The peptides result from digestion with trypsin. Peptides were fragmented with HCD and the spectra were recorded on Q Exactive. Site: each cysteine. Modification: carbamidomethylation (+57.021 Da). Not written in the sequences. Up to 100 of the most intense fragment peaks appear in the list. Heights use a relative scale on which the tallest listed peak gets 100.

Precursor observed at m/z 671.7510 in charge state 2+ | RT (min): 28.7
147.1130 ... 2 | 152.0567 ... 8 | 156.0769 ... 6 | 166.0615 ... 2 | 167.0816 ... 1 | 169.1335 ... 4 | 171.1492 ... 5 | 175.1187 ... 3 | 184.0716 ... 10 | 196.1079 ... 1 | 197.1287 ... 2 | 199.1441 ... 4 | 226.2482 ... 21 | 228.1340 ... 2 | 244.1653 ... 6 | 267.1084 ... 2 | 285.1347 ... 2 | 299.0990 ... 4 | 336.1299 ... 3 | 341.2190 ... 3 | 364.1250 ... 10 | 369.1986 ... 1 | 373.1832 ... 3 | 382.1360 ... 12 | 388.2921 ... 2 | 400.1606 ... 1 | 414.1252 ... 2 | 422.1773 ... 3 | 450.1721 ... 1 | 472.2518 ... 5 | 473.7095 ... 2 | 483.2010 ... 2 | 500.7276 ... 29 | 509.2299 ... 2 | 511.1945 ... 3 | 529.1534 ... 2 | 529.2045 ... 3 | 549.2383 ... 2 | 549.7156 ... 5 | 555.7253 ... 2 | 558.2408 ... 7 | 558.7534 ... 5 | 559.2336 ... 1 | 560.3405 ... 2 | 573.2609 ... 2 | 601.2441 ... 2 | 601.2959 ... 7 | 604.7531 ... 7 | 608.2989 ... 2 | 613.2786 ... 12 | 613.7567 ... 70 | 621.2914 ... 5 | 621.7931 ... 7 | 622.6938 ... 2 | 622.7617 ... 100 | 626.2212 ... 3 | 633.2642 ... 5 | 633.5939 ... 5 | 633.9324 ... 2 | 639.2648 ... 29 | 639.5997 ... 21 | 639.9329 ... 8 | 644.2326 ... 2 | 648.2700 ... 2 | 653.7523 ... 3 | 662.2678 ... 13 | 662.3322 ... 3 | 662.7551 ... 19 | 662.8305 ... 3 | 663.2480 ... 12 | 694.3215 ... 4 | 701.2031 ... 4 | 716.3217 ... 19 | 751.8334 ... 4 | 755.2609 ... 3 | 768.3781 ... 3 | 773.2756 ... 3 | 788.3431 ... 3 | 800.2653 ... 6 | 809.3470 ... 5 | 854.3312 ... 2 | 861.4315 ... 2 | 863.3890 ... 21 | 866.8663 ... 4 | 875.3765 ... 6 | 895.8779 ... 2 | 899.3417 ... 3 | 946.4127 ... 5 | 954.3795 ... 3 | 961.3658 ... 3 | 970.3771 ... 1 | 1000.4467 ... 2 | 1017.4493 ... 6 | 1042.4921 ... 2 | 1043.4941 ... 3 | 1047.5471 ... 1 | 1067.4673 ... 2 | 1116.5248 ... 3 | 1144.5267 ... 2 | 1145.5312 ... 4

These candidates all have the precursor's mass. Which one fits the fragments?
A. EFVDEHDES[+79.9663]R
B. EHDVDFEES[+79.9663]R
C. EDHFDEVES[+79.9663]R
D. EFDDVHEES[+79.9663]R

(C)
Matching b and y ions: 1 for A, 4 for B, 7 for C and 1 for D.

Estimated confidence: almost certain, 99%
Fragment annotation: 175.1187 y(1); 285.1347 internal HF; 364.1250 b(3)-H2O; 373.1832 y(3)-H3PO4; 382.1360 b(3); 400.1606 internal DHF; 472.2518 y(4)-H3PO4; 500.7276 y(8)-H3PO4²⁺; 511.1945 b(4)-H2O; 529.2045 b(4); 549.7156 y(8)²⁺; 558.2408 y(9)-H3PO4²⁺; 601.2959 y(5)-H3PO4; 622.7617 precursor-H3PO4²⁺; 626.2212 b(5)-H2O; 644.2326 b(5); 716.3217 y(6)-H3PO4; 755.2609 b(6)-H2O; 773.2756 b(6); 854.3312 b(7)-H2O; 863.3890 y(7)-H3PO4; 961.3658 y(7); 1000.4467 y(8)-H3PO4